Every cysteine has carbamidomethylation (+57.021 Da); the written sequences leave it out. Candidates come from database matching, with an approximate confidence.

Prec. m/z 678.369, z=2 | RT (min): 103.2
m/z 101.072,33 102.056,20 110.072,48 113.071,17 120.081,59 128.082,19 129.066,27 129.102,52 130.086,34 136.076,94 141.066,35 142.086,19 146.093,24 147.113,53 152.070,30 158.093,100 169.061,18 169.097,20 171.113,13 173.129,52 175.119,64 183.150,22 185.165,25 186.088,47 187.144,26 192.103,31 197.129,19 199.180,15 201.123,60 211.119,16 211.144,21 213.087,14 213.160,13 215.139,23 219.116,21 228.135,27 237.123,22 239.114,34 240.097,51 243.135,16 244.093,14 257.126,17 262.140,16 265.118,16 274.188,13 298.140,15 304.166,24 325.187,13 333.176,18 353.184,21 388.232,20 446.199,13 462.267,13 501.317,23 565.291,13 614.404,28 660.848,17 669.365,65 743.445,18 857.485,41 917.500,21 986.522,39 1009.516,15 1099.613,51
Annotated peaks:
- y1 +R, 175.119
- y2 +V, 274.188
- y3 +N, 388.232
- y4 +L, 501.317
- y5 +L, 614.404
- y6 +E, 743.445
- y7 +N, 857.485
- y8 +E, 986.522
- y9 +L, 1099.613
- b2 +QQ, 257.126
- y1-17, 158.093
- b2-18, 239.114
- b2-17, 240.097
- b3-17, 353.184
- a1, 101.072
- p-18(2+), 669.365
- imm E, 102.056
ID: QQLENELLNVR
Est. probability: 99%
Molecular formula: C57H98N18O20 | Explained intensity: 34% | Cleavages seen: 9 of 10 | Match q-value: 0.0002 | Source protein: Rootletin-like coiled-coil domain-containing protein (lfi-1, A0A5E4LWV7) | Measured neutral mass: 1354.723 Da | Order not fixed by the main ion series: none

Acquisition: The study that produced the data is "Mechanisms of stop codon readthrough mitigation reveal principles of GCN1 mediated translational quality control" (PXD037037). Species listed for the study: Caenorhabditis elegans and Homo sapiens. Digested with trypsin. Recorded with HCD fragmentation (instrument: Q Exactive HF).